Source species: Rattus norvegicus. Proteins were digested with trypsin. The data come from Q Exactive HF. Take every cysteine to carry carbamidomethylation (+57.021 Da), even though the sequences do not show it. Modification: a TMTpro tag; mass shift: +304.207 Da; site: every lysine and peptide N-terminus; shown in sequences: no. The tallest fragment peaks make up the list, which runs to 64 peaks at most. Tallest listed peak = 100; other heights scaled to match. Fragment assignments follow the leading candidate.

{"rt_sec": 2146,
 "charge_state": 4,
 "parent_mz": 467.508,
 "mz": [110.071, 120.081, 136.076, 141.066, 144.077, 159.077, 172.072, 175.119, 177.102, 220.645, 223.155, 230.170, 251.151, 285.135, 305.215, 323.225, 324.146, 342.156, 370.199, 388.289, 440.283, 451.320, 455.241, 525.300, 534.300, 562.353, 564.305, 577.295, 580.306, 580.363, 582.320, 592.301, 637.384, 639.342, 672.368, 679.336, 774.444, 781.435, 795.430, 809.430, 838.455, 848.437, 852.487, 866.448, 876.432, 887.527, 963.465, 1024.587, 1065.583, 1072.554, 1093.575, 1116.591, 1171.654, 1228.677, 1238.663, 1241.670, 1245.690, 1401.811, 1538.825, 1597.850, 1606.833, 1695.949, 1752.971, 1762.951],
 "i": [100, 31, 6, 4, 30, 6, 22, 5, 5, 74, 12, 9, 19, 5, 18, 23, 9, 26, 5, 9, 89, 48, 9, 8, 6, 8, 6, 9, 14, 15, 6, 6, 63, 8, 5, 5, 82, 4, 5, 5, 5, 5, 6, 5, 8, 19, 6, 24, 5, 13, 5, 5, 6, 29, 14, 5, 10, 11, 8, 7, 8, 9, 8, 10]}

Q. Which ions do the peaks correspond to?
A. 110.071 is imm. H, 120.081 is imm. F, 136.076 is imm. Y, 223.155 is int(HL-CO), 251.151 is int(HL), 285.135 is int(FH), 305.215 is whole tag, 342.156 is int(GFH), 451.320 is y(1)+, 455.241 is int(GFHL), 562.353 is y(2)-H2O+, 580.363 is y(2)+, 637.384 is y(3)+, 639.342 is b(3)+, 679.336 is b(4)-NH3+, 774.444 is y(4)+, 887.527 is y(5)+, 963.465 is b(6)-NH3+, 1024.587 is y(6)+, 1065.583 is a(7)+, 1093.575 is b(7)+, 1171.654 is y(7)+, 1228.677 is y(8)+

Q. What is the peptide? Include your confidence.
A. NGYGFHLHGEK
Probability: 99%

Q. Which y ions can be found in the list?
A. y1, y2, y3, y4, y5, y6, y7 and y8.